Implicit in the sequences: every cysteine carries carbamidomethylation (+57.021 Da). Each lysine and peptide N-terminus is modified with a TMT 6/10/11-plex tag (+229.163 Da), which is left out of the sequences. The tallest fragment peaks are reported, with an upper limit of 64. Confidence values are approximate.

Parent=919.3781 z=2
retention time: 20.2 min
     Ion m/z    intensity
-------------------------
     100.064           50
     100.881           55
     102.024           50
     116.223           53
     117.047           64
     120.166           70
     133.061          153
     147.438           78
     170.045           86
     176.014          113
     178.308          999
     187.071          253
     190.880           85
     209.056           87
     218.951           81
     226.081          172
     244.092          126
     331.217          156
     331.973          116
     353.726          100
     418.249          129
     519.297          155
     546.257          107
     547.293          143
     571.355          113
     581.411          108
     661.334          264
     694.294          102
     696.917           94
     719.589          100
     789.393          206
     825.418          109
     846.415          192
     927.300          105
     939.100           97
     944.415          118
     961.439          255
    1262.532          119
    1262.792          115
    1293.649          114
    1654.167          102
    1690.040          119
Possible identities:
1. TSENQGDEGDAGEGEN (prob. 0.99)
Error: -1.7 ppm
Explained intensity: 34%
Backbone bonds with an ion: 9 of 15
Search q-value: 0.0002
Source protein: 14-3-3 protein beta/alpha (Ywhab, Q9CQV8)
Neutral mass: 1836.742 Da
Termini: one end was not made by the enzyme
Residues whose order the peaks leave open: E8-D10, A11-E15
What each peak is:
133.061	y1
244.092	y2-18
331.217	b1
418.249	b2
519.297	a3
547.293	b3
661.334	b4
789.393	b5
846.415	b6
944.415	b7-17
961.439	b7
1262.532	b10

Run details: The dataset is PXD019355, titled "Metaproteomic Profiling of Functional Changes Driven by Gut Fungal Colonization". The sample was prepared from Mus musculus. Sample details: material: jejunal tissue. The peptides come from proteins digested with trypsin. Peptides were fragmented with HCD and the spectra were recorded on Orbitrap Fusion Lumos.